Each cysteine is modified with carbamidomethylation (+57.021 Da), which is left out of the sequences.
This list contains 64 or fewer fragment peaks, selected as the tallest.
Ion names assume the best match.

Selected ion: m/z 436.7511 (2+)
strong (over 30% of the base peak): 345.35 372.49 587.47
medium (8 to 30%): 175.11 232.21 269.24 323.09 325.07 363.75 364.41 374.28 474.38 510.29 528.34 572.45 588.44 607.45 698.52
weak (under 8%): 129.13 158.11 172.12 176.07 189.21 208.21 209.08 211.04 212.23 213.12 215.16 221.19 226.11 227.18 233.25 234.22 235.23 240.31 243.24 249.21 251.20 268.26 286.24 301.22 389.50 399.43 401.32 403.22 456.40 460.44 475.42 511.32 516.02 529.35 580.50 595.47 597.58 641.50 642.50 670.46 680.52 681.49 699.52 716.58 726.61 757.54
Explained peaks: y1 at 175.11, y2 at 232.21, y3 at 345.35, y4 at 474.38, y5 at 587.47, y6++ at 372.49, b2 at 286.24, b3 at 399.43, b4 at 528.34, b5 at 641.50, b6 at 698.52, y4-H2O at 456.40, b2-H2O at 268.26, b2-NH3 at 269.24, b4-H2O at 510.29, b6-H2O at 680.52, a6 at 670.46, y4 isotope at 475.42, b4 isotope at 529.35, y5 isotope at 588.44, b5 isotope at 642.50, b6 isotope at 699.52
Sequence: ERIELGR (99%)
Mods: none
Formula: C36H65N13O12
Monoisotopic mass: 871.4876 Da
Error: +0.1 ppm
Intensity explained: 59%
Backbone bonds with an ion: 6 of 6
From protein: Focal adhesion kinase 1 (PTK2, Q05397)
Residues: 420-426
Species: Homo sapiens
Order not shown by the fragments: none

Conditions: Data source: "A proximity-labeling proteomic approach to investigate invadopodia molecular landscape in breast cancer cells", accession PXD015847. The biological source of the sample is Homo sapiens. Sample details: strain: MDA-MB-231; material: cells; extract: avidin pulldown of biotinylated proteins. Enzyme: trypsin. Instrument used: LTQ Orbitrap Velos. MS2 resolution: low (0.5 m/z tolerance).